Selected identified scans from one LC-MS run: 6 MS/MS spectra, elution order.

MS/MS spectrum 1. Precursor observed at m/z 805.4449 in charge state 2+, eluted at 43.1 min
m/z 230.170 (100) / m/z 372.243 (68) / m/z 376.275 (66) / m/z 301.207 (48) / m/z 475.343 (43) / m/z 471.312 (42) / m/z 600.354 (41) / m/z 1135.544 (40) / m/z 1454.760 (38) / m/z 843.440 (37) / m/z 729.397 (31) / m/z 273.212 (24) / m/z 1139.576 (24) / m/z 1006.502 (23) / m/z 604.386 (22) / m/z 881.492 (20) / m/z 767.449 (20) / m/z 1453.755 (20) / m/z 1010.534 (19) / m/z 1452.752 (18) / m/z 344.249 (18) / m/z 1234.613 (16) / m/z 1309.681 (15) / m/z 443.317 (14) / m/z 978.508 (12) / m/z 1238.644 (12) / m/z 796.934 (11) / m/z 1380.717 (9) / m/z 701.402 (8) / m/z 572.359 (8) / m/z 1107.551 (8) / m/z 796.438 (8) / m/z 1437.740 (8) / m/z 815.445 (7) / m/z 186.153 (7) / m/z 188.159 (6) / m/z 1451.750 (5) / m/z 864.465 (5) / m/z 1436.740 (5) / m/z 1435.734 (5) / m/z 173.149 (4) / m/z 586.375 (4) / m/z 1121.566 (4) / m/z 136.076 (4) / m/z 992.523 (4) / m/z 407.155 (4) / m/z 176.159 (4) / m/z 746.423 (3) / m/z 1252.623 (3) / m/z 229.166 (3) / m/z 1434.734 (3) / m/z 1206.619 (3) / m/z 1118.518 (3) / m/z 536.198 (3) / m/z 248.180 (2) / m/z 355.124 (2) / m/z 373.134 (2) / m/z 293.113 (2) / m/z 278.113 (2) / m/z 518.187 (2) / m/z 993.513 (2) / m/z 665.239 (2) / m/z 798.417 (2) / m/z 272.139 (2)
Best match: (tmt)-AAVEENYEVK(tmt) - 0.99
Modified residues: a TMT 6/10/11-plex tag on the N-terminus and a TMT 6/10/11-plex tag on K10 | Share of listed intensity explained: 85%
Matched peaks: 230.170 -> intact tag; 372.243 -> b2; 376.275 -> y1; 301.207 -> b1; 475.343 -> y2; 471.312 -> b3; 600.354 -> b4; 1135.544 -> b8; 843.440 -> b6; 729.397 -> b5; 273.212 -> a1; 1139.576 -> y7; 1006.502 -> b7; 604.386 -> y3; 881.492 -> y5; 767.449 -> y4; 1010.534 -> y6; 344.249 -> a2; 1234.613 -> b9; 1309.681 -> y9; 443.317 -> a3; 978.508 -> a7; 1238.644 -> y8; 796.934 -> precursor-NH3^2; 701.402 -> a5; 572.359 -> a4; 1107.551 -> a8; 796.438 -> precursor-H2O^2; 815.445 -> a6; 864.465 -> y5-NH3; 586.375 -> y3-H2O; 1121.566 -> y7-H2O; 136.076 -> imm(Y); 992.523 -> y6-H2O; 407.155 -> internal ENY; 1206.619 -> a9; 1118.518 -> b8-NH3; 536.198 -> internal EENY; 355.124 -> internal EEN-H2O; 373.134 -> internal EEN; 293.113 -> internal YE; 278.113 -> internal NY; 993.513 -> y6-NH3

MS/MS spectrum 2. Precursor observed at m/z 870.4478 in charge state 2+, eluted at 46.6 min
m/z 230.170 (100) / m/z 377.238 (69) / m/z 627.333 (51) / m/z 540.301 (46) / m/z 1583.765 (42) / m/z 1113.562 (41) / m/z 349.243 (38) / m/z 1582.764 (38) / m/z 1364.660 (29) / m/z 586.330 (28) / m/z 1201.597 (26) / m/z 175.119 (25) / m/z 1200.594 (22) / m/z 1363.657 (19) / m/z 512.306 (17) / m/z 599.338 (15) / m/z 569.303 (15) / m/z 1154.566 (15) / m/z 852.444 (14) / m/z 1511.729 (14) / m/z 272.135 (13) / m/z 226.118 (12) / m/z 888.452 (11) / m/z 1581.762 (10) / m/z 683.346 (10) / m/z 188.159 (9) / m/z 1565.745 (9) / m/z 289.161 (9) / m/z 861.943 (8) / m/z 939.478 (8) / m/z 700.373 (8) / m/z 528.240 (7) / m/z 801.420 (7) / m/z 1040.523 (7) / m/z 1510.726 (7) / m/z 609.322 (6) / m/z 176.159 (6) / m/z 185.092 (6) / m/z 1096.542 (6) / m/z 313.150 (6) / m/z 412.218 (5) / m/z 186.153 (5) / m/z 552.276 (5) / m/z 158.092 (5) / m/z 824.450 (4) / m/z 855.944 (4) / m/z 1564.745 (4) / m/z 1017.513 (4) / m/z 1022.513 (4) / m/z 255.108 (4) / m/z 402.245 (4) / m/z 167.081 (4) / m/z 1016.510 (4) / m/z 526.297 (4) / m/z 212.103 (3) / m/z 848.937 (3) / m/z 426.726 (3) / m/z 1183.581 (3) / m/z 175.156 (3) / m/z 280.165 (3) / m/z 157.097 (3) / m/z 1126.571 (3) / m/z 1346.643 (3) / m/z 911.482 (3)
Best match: (tmt)-FYSPQSTNPSINR - 0.99
Modified residues: a TMT 6/10/11-plex tag on the N-terminus | Share of listed intensity explained: 80%
Matched peaks: 230.170 -> intact tag; 377.238 -> b1; 627.333 -> b3; 540.301 -> b2; 1113.562 -> y10; 349.243 -> a1; 1364.660 -> y12 M+1; 586.330 -> y5; 1201.597 -> y11 M+1; 175.119 -> y1; 1200.594 -> y11; 1363.657 -> y12; 512.306 -> a2; 599.338 -> a3; 569.303 -> y5-NH3; 1154.566 -> b8; 852.444 -> b5; 272.135 -> y2-NH3; 226.118 -> internal PQ; 888.452 -> y8; 683.346 -> y6-NH3; 289.161 -> y2; 939.478 -> b6; 700.373 -> y6; 528.240 -> internal PQSTN; 801.420 -> y7; 1040.523 -> b7; 609.322 -> b3-H2O; 185.092 -> internal SP; 1096.542 -> y10-NH3; 313.150 -> internal SPQ; 412.218 -> internal NPSI; 158.092 -> y1-NH3; 824.450 -> a5; 1017.513 -> y9 M+1; 1022.513 -> b7-H2O; 402.245 -> y3; 167.081 -> internal SP-H2O; 1016.510 -> y9; 212.103 -> internal NP; 157.097 -> internal SP-CO; 1126.571 -> a8; 911.482 -> a6

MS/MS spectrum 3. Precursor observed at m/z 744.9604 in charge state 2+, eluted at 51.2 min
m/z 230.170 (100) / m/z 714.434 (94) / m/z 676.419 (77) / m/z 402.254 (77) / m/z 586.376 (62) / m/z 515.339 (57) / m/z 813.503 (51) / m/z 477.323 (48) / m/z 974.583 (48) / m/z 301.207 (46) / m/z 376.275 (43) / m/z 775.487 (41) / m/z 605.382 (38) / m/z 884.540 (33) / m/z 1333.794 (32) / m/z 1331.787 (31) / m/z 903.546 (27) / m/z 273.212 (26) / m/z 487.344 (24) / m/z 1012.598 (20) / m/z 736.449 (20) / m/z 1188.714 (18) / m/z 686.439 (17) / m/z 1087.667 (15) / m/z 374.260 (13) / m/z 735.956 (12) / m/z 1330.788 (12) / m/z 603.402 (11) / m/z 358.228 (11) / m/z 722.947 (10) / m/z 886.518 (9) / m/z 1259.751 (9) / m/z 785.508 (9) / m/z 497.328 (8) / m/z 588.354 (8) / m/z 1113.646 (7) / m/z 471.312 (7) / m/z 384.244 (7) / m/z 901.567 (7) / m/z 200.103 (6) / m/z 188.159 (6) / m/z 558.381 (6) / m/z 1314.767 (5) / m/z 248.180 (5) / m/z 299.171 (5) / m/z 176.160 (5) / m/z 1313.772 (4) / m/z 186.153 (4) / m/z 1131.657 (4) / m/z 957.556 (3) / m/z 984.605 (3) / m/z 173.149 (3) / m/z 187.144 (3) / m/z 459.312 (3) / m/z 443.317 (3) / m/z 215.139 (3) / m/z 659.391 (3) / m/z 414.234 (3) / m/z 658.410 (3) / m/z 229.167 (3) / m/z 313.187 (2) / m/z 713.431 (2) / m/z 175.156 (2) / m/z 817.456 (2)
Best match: (tmt)-ATIAQVAQTK(tmt) - 0.99
Modified residues: a TMT 6/10/11-plex tag on the N-terminus and a TMT 6/10/11-plex tag on K10 | Share of listed intensity explained: 86%
Matched peaks: 230.170 -> intact tag; 714.434 -> b5; 676.419 -> y4; 402.254 -> b2; 586.376 -> b4; 515.339 -> b3; 813.503 -> b6; 477.323 -> y2; 974.583 -> y7; 301.207 -> b1; 376.275 -> y1; 775.487 -> y5; 605.382 -> y3; 884.540 -> b7; 903.546 -> y6; 273.212 -> a1; 487.344 -> a3; 1012.598 -> b8; 736.449 -> precursor-NH3^2; 1188.714 -> y9; 686.439 -> a5; 1087.667 -> y8; 374.260 -> a2; 735.956 -> precursor-H2O^2; 886.518 -> y6-NH3; 785.508 -> a6; 497.328 -> b3-H2O; 588.354 -> y3-NH3; 1113.646 -> b9; 384.244 -> b2-H2O; 200.103 -> internal AQ; 558.381 -> a4; 299.171 -> internal AQV; 957.556 -> y7-NH3; 984.605 -> a8; 187.144 -> internal TI-CO; 459.312 -> y2-H2O; 215.139 -> internal TI; 659.391 -> y4-NH3; 414.234 -> internal TIAQ; 658.410 -> y4-H2O; 313.187 -> internal IAQ

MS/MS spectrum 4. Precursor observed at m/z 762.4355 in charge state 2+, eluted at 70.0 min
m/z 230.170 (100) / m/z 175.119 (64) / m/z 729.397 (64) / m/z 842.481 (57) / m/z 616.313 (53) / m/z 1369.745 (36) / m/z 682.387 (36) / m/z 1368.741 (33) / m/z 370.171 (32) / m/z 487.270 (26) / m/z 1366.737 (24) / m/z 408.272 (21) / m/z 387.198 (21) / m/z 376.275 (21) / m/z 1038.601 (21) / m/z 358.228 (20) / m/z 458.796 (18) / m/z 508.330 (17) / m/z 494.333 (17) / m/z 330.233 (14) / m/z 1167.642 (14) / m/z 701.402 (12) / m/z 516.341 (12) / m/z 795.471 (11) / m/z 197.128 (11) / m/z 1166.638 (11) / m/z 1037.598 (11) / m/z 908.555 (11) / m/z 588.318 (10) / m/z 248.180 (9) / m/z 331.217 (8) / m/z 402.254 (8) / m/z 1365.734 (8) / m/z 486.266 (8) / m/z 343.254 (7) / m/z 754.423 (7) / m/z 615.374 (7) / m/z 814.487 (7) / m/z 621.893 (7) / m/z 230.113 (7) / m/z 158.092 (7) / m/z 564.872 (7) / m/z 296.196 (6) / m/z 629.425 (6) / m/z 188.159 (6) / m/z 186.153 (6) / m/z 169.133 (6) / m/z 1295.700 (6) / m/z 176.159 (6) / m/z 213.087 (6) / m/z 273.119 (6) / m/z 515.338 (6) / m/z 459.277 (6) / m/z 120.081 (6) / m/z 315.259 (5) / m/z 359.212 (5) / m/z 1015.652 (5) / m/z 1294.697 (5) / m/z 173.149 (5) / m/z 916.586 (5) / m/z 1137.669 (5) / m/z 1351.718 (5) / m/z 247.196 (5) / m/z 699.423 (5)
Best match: (tmt)-QEEIIPVVPDR - 0.99
Modified residues: a TMT 6/10/11-plex tag on the N-terminus | Share of listed intensity explained: 65%
Matched peaks: 230.170 -> intact tag; 175.119 -> y1; 729.397 -> b4; 842.481 -> b5; 616.313 -> b3; 682.387 -> y6; 370.171 -> y3-NH3; 487.270 -> b2; 387.198 -> y3; 1038.601 -> b7; 358.228 -> b1; 330.233 -> a1; 1167.642 -> y10 M+1; 701.402 -> a4; 795.471 -> y7; 197.128 -> internal PV; 1166.638 -> y10; 1037.598 -> y9; 908.555 -> y8; 588.318 -> a3; 486.266 -> y4; 814.487 -> a5; 158.092 -> y1-NH3; 296.196 -> internal PVV; 169.133 -> internal PV-CO; 213.087 -> internal PD; 273.119 -> y2-NH3; 459.277 -> a2; 1137.669 -> b8

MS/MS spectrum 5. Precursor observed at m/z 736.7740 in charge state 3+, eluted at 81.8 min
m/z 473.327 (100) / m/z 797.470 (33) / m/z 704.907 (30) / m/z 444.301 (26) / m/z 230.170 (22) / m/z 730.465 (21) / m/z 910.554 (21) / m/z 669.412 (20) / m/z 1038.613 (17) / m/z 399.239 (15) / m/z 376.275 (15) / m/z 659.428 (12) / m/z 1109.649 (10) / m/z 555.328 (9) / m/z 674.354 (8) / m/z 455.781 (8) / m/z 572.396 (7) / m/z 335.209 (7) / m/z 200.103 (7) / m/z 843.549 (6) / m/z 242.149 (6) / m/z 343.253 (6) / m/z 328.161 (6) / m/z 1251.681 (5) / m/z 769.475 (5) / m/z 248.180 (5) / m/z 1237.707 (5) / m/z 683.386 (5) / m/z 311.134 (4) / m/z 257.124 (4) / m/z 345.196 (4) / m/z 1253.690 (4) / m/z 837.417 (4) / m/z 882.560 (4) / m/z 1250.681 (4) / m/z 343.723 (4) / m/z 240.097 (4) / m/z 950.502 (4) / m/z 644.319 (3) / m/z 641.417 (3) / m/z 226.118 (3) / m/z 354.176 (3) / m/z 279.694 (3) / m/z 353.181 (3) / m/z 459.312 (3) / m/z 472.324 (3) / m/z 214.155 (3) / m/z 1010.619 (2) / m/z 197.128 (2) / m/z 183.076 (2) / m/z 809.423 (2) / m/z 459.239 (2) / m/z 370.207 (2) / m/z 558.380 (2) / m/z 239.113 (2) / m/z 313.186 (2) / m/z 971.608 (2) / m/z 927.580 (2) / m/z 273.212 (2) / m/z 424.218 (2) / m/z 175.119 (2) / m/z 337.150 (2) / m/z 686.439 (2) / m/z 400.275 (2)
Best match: (tmt)-LTPQQLQAQQIASVPK(tmt) - 0.99
Modified residues: a TMT 6/10/11-plex tag on the N-terminus and a TMT 6/10/11-plex tag on K16 | Share of listed intensity explained: 70%
Matched peaks: 473.327 -> y2; 797.470 -> b5; 444.301 -> b2; 230.170 -> intact tag; 730.465 -> y5; 910.554 -> b6; 669.412 -> b4; 1038.613 -> b7; 376.275 -> y1; 659.428 -> y4; 1109.649 -> b8; 572.396 -> y3; 200.103 -> internal QA; 843.549 -> y6; 242.149 -> internal QL; 343.253 -> b1; 328.161 -> internal QAQ; 769.475 -> a5; 1237.707 -> b9; 257.124 -> internal QQ; 882.560 -> a6; 641.417 -> y4-H2O; 226.118 -> internal PQ; 354.176 -> internal PQQ; 214.155 -> internal QL-CO; 1010.619 -> a7; 197.128 -> internal VP; 370.207 -> internal QQL; 313.186 -> internal LQA; 971.608 -> y7

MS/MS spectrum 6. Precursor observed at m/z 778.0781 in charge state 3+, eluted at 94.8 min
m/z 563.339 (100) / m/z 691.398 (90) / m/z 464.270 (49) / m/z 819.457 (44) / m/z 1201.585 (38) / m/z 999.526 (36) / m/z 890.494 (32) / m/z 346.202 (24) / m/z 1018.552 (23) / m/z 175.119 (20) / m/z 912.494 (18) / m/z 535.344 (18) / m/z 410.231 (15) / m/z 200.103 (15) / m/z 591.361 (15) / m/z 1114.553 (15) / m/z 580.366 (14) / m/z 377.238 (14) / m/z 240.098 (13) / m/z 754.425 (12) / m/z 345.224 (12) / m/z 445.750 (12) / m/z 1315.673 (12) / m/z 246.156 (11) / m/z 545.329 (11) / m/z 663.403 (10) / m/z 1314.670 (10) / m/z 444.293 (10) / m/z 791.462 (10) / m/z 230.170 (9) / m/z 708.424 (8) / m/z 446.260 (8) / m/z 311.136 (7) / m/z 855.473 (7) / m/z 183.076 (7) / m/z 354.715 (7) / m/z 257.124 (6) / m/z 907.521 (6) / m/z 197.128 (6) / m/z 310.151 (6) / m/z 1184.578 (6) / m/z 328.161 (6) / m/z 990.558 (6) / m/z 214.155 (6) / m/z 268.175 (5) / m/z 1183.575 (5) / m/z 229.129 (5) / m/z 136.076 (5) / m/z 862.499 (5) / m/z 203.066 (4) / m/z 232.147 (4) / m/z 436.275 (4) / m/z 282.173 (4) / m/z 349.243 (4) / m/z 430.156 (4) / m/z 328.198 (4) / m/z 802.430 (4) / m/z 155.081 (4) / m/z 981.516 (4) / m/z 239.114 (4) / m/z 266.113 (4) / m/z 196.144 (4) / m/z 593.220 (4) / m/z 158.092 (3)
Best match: (tmt)-FSVQQAQISDSGTYFVVAR - 0.99
Modified residues: a TMT 6/10/11-plex tag on the N-terminus | Share of listed intensity explained: 81%
Matched peaks: 563.339 -> b3; 691.398 -> b4; 464.270 -> b2; 819.457 -> b5; 1201.585 -> y11; 999.526 -> y9; 890.494 -> b6; 1018.552 -> b7; 175.119 -> y1; 912.494 -> y8; 535.344 -> a3; 200.103 -> internal QA; 591.361 -> y5; 1114.553 -> y10; 377.238 -> b1; 754.425 -> y6; 345.224 -> y3; 1315.673 -> b10-H2O; 246.156 -> y2; 545.329 -> b3-H2O; 663.403 -> a4; 1314.670 -> y12; 444.293 -> y4; 791.462 -> a5; 230.170 -> intact tag; 446.260 -> b2-H2O; 855.473 -> y7; 257.124 -> internal QQ; 1184.578 -> y11-H2O M+1; 328.161 -> internal QQA; 990.558 -> a7; 1183.575 -> y11-H2O; 229.129 -> y2-NH3; 136.076 -> imm(Y); 862.499 -> a6; 203.066 -> internal SD; 436.275 -> a2; 349.243 -> a1; 328.198 -> y3-NH3; 802.430 -> b5-NH3; 981.516 -> y9-H2O; 158.092 -> y1-NH3

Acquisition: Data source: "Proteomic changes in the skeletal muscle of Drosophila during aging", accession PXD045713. The analysed material came from Drosophila melanogaster. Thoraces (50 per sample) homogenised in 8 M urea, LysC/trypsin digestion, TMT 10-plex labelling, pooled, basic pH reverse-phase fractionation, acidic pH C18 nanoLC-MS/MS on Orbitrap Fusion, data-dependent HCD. Peptides were produced with trypsin as the protease. Note that the data were acquired on Orbitrap Fusion with HCD fragmentation.